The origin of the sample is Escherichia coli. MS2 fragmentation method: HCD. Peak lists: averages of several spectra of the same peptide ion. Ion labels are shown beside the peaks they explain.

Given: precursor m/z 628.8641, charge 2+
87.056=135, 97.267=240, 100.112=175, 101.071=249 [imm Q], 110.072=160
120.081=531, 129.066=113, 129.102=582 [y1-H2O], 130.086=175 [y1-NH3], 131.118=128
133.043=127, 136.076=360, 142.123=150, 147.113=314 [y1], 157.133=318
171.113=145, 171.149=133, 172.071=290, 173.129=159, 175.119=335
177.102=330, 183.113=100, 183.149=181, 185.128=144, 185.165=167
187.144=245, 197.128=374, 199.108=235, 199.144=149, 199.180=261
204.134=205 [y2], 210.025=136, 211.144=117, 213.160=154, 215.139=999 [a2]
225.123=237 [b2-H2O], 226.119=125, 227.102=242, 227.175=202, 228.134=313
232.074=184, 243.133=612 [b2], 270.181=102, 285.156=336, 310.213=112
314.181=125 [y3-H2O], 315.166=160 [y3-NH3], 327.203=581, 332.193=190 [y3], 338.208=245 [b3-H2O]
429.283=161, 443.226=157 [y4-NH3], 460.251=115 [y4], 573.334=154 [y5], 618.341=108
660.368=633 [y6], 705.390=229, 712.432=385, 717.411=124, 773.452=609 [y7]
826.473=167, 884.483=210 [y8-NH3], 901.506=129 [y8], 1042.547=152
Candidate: ELLQLSLQQGK 99%
Modified residues: none
Theoretical neutral mass: 1255.7136 Da
Intensity explained: 39%
Cleavages seen: 9 of 10
Order not shown by the fragments: E1-L2